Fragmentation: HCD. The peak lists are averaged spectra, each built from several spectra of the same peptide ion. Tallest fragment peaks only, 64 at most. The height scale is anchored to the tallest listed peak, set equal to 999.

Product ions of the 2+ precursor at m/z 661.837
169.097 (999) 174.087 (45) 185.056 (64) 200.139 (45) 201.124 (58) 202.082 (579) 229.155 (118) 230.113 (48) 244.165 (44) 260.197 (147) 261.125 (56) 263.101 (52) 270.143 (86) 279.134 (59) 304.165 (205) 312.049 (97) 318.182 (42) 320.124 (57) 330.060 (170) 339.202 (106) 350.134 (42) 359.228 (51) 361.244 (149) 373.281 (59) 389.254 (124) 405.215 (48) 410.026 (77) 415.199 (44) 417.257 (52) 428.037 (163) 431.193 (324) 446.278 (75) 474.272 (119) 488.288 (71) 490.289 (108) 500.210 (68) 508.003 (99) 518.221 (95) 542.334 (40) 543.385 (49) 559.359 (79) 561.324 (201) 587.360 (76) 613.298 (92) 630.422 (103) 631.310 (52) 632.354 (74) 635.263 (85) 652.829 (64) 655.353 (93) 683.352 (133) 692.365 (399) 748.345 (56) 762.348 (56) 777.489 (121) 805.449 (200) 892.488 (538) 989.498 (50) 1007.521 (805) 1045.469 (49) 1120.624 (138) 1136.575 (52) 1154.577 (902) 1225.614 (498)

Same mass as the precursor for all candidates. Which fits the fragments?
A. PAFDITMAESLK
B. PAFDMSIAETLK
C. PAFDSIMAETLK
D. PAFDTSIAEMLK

C = PAFDSIMAETLK. Count of matched b and y ions: 8 for A, 12 for B, 14 for C and 8 for D.

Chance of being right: 99%
Fragment matches: 260.20 (y2), 361.24 (y3), 490.29 (y4), 561.32 (y5), 692.37 (y6), 805.45 (y7), 892.49 (y8), 1154.58 (y10), 1225.61 (y11), 169.10 (b2), 431.19 (b4), 518.22 (b5), 631.31 (b6), 762.35 (b7), 989.50 (y9-H2O), 1136.58 (y10-H2O), 500.21 (b5-H2O), 1045.47 (b10-H2O), 652.83 (precursor-H2O^2), 201.12 (internal SI), 263.10 (internal FD), 350.13 (internal FDS)